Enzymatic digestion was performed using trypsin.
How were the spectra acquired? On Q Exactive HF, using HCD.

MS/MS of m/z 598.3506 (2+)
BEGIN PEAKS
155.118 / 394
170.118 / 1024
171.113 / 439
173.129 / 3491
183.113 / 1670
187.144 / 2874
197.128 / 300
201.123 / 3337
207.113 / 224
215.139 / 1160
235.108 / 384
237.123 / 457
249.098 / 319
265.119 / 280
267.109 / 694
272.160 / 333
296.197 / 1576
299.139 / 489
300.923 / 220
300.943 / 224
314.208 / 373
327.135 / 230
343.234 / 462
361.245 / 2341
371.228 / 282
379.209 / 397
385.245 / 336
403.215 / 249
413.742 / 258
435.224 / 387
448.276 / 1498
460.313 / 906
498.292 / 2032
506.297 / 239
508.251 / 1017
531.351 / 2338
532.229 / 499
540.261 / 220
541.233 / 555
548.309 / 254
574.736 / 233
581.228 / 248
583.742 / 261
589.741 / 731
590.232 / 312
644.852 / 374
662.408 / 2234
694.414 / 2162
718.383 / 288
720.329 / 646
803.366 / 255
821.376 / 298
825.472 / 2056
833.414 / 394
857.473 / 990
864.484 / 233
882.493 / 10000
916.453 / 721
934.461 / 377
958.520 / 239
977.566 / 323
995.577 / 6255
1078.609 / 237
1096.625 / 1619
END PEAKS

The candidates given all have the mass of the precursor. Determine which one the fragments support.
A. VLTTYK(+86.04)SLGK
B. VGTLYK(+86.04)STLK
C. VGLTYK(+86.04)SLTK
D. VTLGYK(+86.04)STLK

Answer: D (VTLGYK(+86.04)STLK). How many b and y ions does each candidate match? 3 for A, 6 for B, 6 for C and 11 for D.

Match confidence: probable
What each peak is: 171.11 [LG internal], 173.13 [a2+], 183.11 [b2-H2O+], 187.14 [TL-CO internal], 197.13 [TL-H2O internal], 201.12 [b2+], 215.14 [TL internal], 272.16 [TLG internal], 296.20 [b3-H2O+], 314.21 [b3+], 343.23 [y3-H2O+], 361.25 [y3+], 371.23 [b4+], 435.22 [GYK(+86.04) internal], 448.28 [y4+], 498.29 [y8++], 548.31 [LGYK(+86.04) internal], 662.41 [y5+], 825.47 [y6+], 864.48 [y7-H2O+], 882.49 [y7+], 977.57 [y8-H2O+], 995.58 [y8+], 1078.61 [y9-H2O+], 1096.63 [y9+]